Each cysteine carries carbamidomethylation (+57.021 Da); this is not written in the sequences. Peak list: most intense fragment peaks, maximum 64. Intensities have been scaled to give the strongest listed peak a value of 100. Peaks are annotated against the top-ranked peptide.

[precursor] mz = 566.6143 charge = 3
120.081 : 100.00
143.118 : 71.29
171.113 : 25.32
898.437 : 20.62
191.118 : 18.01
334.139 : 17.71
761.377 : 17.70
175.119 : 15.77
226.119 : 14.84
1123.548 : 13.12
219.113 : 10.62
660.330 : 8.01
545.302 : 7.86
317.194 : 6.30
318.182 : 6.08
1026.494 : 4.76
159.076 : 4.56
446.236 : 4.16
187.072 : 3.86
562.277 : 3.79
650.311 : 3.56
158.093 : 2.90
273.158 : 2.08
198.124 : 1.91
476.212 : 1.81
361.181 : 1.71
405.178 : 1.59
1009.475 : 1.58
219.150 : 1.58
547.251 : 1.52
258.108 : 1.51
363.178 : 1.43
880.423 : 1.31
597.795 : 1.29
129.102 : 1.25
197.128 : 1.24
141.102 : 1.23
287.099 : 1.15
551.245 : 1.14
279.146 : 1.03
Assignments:
ion	m/z
y1	175.119
y3	317.194
y4	446.236
y5	545.302
y5++	273.158
y6	660.330
y7	761.377
y8	898.437
y9	1026.494
y10	1123.548
y10++	562.277
y11++	597.795
b2	171.113
b3	318.182
y1-NH3	158.093
y8-H2O	880.423
y9-NH3	1009.475
a2	143.118
int(AD-CO)	159.076
int(AD)	187.072
int(FA-CO)	191.118
int(PQ-CO)	198.124
int(FA)	219.113
int(PQ)	226.119
int(ADA)	258.108
int(FAD)	334.139
int(PQH)	363.178
int(FADA)	405.178
imm F	120.081
Peptide call: AVFADAPQHTDVEAAR
Estimated probability: 0.99
PTMs: none | Intensity explained: 96% | Bond coverage: 12 of 15 | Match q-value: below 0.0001 | Residues the ladder does not order: A1-V2, A4-D5
Apparently also in the isolation window: KGSYDVLTGNDADADR/3 at m/z 566.26, with y3 361.181, y4 476.212, y5 547.251, b5 551.245, b6 650.311

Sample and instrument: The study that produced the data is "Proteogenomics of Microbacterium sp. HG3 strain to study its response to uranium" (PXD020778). Biological source: Microbacterium sp. The sample: strain: HG3. For digestion, trypsin was used. Measurements were performed with Q Exactive HF as the instrument.